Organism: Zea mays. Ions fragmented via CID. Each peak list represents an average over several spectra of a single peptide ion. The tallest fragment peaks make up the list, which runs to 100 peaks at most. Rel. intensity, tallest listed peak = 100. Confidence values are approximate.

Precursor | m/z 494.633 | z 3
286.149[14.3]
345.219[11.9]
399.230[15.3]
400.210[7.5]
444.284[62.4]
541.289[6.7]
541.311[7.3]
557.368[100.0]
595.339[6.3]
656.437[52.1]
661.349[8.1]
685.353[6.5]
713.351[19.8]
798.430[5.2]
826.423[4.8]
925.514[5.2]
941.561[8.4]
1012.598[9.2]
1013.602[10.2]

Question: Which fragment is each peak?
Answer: y3 = 345.219, y4 = 444.284, y5 = 557.368, y6 = 656.437, y9 = 941.561, y10 = 1012.598, b2 = 286.149, b3 = 399.230, b5 = 541.311, b7 = 713.351, b8 = 826.423, b9 = 925.514, a7 = 685.353, a8 = 798.430, y10 isotope = 1013.602

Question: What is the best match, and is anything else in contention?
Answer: VWIAAGDIVLVGLR - 0.99